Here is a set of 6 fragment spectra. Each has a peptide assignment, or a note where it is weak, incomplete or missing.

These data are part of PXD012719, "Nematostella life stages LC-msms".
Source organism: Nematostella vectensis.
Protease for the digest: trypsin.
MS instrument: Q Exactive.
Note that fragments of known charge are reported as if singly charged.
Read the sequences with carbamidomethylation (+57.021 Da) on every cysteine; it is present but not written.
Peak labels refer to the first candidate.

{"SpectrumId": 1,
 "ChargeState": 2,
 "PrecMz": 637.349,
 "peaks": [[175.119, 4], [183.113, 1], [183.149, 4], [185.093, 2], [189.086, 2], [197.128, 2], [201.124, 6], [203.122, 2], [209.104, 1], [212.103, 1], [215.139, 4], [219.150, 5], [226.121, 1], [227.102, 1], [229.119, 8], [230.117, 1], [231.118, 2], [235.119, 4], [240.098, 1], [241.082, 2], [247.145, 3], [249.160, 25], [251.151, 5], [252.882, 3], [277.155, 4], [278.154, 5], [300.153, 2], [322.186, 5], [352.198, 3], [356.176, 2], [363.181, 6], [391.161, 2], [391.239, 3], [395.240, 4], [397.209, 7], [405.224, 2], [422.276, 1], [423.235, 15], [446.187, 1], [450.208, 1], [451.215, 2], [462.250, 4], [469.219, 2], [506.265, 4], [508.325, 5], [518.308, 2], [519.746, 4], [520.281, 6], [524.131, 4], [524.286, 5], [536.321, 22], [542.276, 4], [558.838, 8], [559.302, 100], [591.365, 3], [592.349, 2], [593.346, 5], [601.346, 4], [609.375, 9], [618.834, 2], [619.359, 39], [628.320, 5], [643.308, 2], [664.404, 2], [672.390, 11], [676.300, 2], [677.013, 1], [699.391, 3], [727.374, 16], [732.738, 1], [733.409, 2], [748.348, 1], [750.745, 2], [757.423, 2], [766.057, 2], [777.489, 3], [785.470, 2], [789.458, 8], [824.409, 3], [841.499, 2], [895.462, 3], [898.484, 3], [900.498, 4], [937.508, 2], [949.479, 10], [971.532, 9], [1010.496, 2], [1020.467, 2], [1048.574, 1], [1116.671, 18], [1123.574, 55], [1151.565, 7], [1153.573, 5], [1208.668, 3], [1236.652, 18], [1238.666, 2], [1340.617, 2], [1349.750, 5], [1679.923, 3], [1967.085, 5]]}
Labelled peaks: no assignments
Peptide: unassigned

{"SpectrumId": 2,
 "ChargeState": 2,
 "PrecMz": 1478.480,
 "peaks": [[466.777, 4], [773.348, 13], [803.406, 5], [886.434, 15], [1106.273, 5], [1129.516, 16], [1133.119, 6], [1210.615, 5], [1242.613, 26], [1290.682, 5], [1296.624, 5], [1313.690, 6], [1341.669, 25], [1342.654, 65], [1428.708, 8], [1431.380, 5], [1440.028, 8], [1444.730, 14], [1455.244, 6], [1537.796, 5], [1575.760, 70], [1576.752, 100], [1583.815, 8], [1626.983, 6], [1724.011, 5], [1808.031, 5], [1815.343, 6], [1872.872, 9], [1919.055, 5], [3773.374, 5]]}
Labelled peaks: no assignments
Peptide: no peptide assigned

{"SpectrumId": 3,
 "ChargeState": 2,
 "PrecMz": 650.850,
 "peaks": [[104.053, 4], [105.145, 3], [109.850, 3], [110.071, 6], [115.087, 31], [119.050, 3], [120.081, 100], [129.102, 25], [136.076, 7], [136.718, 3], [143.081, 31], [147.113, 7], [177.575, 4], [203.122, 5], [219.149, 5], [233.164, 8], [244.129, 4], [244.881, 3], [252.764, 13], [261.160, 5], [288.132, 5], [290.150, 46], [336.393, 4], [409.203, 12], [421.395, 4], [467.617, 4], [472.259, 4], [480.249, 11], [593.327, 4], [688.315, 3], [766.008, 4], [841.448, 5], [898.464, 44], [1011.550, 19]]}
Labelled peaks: no assignments
Peptide: unidentified

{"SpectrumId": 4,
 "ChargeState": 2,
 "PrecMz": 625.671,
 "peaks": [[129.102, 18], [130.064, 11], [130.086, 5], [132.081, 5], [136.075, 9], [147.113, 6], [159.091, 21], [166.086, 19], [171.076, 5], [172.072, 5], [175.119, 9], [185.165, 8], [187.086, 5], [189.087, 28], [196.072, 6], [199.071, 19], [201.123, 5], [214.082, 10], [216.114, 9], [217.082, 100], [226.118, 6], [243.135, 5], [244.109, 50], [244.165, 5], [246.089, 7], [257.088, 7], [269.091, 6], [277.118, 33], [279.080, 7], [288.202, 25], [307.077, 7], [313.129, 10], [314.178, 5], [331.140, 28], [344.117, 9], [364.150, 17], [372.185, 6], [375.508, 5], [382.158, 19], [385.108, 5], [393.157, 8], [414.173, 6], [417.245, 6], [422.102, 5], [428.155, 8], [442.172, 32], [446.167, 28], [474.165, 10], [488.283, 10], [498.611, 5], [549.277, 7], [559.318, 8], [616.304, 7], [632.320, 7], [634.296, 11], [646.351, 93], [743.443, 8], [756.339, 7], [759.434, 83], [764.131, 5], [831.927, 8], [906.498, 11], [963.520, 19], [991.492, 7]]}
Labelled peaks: no assignments
Peptide: not identified

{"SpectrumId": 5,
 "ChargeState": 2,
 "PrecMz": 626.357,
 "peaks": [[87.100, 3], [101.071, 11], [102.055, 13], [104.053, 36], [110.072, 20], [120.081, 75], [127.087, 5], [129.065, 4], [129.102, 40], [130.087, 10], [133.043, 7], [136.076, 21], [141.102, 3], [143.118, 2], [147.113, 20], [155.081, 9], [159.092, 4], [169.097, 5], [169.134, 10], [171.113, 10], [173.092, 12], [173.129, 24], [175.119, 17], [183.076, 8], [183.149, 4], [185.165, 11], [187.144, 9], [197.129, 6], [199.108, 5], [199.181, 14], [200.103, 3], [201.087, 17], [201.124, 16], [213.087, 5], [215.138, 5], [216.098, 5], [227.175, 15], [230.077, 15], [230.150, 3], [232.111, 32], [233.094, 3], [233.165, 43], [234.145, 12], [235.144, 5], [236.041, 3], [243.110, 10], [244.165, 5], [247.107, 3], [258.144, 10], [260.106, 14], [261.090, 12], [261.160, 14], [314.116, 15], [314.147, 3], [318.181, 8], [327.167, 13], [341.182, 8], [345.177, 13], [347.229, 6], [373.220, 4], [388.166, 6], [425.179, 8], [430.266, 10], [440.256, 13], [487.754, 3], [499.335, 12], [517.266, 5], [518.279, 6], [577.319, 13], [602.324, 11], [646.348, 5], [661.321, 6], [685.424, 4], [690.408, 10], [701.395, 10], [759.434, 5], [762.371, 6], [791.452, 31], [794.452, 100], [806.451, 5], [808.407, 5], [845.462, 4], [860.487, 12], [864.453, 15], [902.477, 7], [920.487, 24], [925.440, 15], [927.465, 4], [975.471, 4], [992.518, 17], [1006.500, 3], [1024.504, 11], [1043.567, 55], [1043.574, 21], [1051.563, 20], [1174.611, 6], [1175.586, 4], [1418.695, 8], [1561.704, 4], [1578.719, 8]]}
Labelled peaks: 175.12 [y1 +R] | 440.26 [y4 +PAP] | 794.45 [y8] | 201.12 [b2 +TV] | 345.18 [b4 +SG] | 327.17 [b4-H2O] | 173.13 [a2]
Peptide: TVSGIPSGIPAPR [0.45] / something else [0.55]

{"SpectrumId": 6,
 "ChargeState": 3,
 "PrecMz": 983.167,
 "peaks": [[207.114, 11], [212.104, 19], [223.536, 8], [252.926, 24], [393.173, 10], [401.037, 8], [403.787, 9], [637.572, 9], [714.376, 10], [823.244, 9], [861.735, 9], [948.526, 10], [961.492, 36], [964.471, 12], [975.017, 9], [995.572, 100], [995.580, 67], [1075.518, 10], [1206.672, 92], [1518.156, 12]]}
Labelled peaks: no assignments
Peptide: unknown